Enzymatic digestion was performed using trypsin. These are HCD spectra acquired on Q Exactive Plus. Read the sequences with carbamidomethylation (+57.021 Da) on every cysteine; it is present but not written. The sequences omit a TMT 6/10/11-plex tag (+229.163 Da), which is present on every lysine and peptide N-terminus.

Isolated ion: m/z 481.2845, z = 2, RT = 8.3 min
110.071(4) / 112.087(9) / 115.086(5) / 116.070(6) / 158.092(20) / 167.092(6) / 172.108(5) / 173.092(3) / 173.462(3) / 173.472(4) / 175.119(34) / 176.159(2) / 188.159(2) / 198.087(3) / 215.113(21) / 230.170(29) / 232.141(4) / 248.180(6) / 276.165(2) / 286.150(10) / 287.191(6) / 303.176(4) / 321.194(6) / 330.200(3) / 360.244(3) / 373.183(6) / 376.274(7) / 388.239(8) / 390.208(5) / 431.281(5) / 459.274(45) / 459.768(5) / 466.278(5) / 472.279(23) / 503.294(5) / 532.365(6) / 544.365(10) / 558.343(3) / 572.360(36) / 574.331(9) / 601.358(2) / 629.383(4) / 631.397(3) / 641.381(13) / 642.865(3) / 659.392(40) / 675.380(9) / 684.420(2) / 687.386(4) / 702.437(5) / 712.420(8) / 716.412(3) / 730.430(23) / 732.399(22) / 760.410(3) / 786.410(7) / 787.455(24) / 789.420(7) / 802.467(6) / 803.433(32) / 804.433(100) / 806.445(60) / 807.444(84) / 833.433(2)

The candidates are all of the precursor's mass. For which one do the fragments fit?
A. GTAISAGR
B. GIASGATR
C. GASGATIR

Option: A; peptide: GTAISAGR. Count of matched b and y ions: 14 for A, 6 for B and 4 for C.

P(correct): 99%
Assignments: 459.274: b3, 659.392: b5, 572.360: b4, 175.119: y1, 230.170: whole tag, 787.455: b7, 472.279: parent-H2O 2+, 730.430: b6, 215.113: y2-NH3, 158.092: y1-NH3, 641.381: b5-H2O, 544.365: a4, 286.150: y3-NH3, 574.331: y6, 112.087: immonium R-NH3, 675.380: y7, 712.420: b6-H2O, 388.239: b2, 287.191: b1, 373.183: y4-NH3, 390.208: y4, 702.437: a6, 503.294: y5, 431.281: a3, 303.176: y3, 232.141: y2, 360.244: a2, 631.397: a5, 173.092: TA internal